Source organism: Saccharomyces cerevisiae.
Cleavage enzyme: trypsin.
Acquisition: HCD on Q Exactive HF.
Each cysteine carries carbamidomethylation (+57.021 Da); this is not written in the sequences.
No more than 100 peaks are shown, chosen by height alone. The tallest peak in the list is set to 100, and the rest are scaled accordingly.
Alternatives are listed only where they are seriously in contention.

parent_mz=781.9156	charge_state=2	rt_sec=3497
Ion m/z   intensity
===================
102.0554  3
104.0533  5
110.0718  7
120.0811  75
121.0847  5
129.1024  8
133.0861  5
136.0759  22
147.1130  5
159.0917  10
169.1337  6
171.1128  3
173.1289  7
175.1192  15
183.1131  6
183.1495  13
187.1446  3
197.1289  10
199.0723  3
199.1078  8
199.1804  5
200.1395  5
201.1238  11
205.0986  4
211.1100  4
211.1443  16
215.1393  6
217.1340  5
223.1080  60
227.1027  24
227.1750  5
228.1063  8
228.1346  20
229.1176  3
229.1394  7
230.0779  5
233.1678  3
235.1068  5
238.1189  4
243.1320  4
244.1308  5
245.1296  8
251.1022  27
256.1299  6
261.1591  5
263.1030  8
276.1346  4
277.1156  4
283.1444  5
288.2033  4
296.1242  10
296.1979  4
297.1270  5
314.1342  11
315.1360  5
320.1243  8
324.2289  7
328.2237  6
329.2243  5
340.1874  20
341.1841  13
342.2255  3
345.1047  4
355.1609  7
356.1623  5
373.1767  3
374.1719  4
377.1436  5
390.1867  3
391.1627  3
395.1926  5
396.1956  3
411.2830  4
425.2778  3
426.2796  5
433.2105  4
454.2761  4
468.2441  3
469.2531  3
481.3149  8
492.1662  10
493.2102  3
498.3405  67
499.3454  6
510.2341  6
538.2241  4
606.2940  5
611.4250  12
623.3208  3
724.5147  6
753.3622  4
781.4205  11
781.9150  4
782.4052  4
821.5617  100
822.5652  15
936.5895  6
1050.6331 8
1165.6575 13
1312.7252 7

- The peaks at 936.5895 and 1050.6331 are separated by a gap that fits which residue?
  The gap is 114.0436, which matches asparagine (N), residue mass 114.0429.

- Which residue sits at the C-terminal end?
  Arginine, written R.

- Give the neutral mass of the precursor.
  The m/z less the proton mass (1.00728), all multiplied by 2, is 1561.817 Da.

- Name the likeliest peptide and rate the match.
  SYFDNDPLLPILR
Probability correct: 0.99

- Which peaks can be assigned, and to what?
  120.08 (immonium F), 121.08 (immonium F isotope), 136.08 (immonium Y), 175.12 (y1), 183.15 (int(PL-CO)), 199.18 (int(LL-CO)), 211.14 (int(PL)), 223.11 (a2), 227.18 (int(LL)), 230.08 (int(DN)), 235.11 (int(FD-CO)), 251.10 (b2), 263.10 (int(FD)), 288.20 (y2), 324.23 (int(PLL)), 345.10 (int(DND)), 377.14 (int(FDN)), 411.28 (y7++), 481.31 (y4-NH3), 498.34 (y4), 499.35 (y4 isotope), 611.43 (y5), 724.51 (y6), 781.92 (precursor++), 821.56 (y7), 822.57 (y7 isotope), 936.59 (y8), 1050.63 (y9), 1165.66 (y10), 1312.73 (y11)

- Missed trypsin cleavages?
  None present.

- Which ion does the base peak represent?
  Ion y7 is the peak at m/z 821.5617: the last 7 residues (PLLPILR), charge 1+.

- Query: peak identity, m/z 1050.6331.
  mz=1050.6331; ion=y9; description=the last 9 residues (NDPLLPILR), charge 1+